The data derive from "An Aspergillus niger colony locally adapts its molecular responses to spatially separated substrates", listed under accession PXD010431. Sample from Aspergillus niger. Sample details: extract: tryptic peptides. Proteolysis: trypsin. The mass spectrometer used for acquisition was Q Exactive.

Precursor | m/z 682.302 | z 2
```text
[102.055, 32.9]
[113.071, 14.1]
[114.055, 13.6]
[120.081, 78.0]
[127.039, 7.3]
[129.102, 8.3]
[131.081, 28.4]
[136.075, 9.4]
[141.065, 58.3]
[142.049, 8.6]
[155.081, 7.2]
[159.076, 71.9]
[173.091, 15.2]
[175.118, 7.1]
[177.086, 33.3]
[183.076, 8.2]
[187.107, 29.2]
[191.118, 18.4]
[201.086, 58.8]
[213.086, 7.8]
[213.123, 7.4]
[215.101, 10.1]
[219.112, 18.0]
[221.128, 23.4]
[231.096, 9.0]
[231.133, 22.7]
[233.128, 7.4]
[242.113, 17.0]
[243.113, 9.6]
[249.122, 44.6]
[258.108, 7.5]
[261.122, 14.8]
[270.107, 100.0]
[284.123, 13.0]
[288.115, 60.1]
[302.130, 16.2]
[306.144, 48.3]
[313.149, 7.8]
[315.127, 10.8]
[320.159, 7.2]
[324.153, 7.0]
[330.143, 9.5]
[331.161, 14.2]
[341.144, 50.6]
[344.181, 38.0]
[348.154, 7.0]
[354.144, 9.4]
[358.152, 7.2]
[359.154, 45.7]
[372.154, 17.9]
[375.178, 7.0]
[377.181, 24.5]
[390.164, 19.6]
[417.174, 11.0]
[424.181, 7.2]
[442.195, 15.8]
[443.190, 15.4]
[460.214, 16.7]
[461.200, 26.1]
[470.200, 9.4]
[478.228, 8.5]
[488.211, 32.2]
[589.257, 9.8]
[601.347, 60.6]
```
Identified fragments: none
Candidate: no peptide assigned
Observed mass: 1362.589 Da